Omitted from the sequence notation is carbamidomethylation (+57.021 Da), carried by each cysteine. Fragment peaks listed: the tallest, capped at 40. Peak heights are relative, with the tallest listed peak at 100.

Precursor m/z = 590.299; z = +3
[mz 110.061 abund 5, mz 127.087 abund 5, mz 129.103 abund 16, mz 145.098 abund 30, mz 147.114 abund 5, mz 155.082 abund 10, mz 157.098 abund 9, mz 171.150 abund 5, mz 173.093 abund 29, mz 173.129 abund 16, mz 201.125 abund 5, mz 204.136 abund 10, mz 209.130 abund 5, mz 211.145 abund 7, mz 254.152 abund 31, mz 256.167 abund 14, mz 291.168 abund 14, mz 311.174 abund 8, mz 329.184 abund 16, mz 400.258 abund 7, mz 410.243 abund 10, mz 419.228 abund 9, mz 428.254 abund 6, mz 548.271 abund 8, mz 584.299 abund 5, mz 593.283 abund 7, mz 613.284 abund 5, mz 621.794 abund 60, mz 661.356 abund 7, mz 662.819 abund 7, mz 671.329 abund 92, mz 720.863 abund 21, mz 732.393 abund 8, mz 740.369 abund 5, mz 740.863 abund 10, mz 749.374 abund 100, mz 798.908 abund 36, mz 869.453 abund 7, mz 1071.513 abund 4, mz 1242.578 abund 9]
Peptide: ATVGVVGNSDHALEQSGK
Chance of being right: 0.99
Could also be: -
Modifications: none; Elemental formula: C73H121N23O28; Share of listed intensity explained: 96%; Precursor neutral mass: 1767.875 Da; Residues the ladder does not order: A1-T2, S9-D10
Ion assignments:
y15²⁺ 749.374
y13²⁺ 671.329
y12²⁺ 621.794
y16²⁺ 798.908
b3-H2O 254.152
a2 145.098
b2 173.093
y14²⁺ 720.863
y1-H2O 129.103
b4 329.184
TV-CO internal 173.129
VGV internal 256.167
y3 291.168
b2-H2O 155.082
b5-H2O 410.243
y15-NH3²⁺ 740.863
y2 204.136
y12 1242.578
y4 419.228
VG internal 157.098
b4-H2O 311.174
y7 732.393
y5 548.271
y6 661.356
y11²⁺ 593.283
y13-NH3²⁺ 662.819
y8 869.453
a5 400.258
b5 428.254
TV internal 201.125
y1 147.114
parent-H2O³⁺ 584.299
y12-NH3²⁺ 613.284
y15-H2O²⁺ 740.369
y10 1071.513

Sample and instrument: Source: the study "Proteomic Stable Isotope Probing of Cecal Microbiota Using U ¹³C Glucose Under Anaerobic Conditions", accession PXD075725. Experimental condition: organism: mouse cecal microbiota; treatment: 100% U-13C glucose labelling; medium: deoxygenated M9 medium with 0.3 g/L sodium thioglycolate; setting: anaerobic incubation. Cleavage enzyme: trypsin. The fragmentation method was HCD, and the measurements were made on Orbitrap Fusion Lumos.